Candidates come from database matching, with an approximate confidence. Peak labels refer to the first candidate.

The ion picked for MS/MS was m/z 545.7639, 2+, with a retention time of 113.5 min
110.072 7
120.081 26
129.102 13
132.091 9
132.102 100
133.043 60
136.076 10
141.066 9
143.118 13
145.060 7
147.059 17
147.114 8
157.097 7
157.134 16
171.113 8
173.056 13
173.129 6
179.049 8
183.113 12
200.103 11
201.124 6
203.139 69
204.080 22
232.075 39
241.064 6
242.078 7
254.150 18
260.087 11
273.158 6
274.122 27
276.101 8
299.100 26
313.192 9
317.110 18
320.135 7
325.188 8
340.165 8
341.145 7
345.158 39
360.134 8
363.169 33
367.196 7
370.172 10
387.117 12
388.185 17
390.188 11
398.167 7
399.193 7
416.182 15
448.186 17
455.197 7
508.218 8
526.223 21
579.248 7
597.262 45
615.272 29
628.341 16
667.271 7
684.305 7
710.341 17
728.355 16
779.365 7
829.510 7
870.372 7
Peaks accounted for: 132.102 is y1 +L, 203.139 is y2 +A, 363.169 is y3 +C[+57.0215], 173.056 is b2 +DG, 260.087 is b3 +S, 317.110 is b4 +G, 416.182 is b5 +V, 615.272 is b8 +GAA, 728.355 is b9 +L, 345.158 is y3-H2O, 242.078 is b3-H2O, 299.100 is b4-H2O, 398.167 is b5-H2O, 526.223 is b7-H2O, 597.262 is b8-H2O, 710.341 is b9-H2O, 870.372 is b10-H2O, 145.060 is a2, 388.185 is a5, 129.102 is internal GV-CO, 157.097 is internal GV, 200.103 is internal GAA, 204.080 is internal C[+57.0215]A-CO, 232.075 is internal C[+57.0215]A, 274.122 is internal LC[+57.0215], 133.043 is immonium C(cam)
Best hit: DGSGVGAALC[+57.0215]AL (0.99)
Modifications: carbamidomethylation on C10
Error: +0.7 ppm
Explained intensity: 65%
Bond coverage: 8 of 11
Peptide ends: one end was not made by the enzyme
Order not fixed by the main ion series: D1-G2, G6-A8

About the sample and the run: Digested with trypsin. Fragmentation: HCD.